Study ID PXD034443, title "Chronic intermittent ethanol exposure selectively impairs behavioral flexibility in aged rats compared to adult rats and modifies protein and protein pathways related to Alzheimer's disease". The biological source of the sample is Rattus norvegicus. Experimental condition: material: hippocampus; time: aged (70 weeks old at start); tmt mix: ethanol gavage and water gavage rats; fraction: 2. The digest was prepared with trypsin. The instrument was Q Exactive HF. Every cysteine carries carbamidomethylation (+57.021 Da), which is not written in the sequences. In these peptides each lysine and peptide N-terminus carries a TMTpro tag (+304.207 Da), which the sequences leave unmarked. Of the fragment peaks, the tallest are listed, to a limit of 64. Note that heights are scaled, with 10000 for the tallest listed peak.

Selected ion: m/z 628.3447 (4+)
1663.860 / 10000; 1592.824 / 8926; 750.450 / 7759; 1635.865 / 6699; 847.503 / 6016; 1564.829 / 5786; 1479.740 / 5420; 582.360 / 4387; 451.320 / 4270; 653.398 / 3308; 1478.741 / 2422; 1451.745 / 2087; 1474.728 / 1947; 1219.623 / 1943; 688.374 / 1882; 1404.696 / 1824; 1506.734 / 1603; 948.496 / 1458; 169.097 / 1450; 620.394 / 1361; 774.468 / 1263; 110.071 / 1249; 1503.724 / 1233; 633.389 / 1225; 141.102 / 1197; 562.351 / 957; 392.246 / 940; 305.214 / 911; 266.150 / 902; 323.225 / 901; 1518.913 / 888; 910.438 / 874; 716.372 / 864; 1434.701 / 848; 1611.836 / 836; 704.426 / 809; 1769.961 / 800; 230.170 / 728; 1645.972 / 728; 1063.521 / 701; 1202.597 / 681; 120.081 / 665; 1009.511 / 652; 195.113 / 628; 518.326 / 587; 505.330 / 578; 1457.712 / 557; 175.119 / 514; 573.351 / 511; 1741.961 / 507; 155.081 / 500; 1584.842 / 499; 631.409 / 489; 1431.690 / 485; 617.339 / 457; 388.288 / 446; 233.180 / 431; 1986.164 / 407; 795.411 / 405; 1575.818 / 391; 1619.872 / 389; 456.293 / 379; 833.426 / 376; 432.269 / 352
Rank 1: SIGAAEDDRPYLAPPAMK
Confidence: confident, 99%
Also possible: none
Modified residues: only the fixed ones
Molecular formula: C99[13C]14H182N24[15N]4O33S
Mass error: +0.0 ppm
Intensity explained: 71%
Bond coverage: 15 of 17
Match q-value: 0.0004
Residues whose order the peaks leave open: E6-D7, P10-Y11
Fragment ions: y(1)+ at 451.320, y(2)+ at 582.360, y(3)+ at 653.398, y(4)+ at 750.450, y(5)+ at 847.503, b(1)+ at 392.246, b(2)+ at 505.330, b(3)+ at 562.351, b(4)+ at 633.389, b(5)+ at 704.426, b(7)+ at 948.496, b(8)+ at 1063.521, b(9)+ at 1219.623, b(11)+ at 1479.740, b(12)+ at 1592.824, b(13)+ at 1663.860, b(9)-NH3+ at 1202.597, a(11)+ at 1451.745, a(12)+ at 1564.829, a(13)+ at 1635.865, int. AP-CO at 141.102, int. AP at 169.097, int. PP at 195.113, int. APP at 266.150, intact tag at 305.214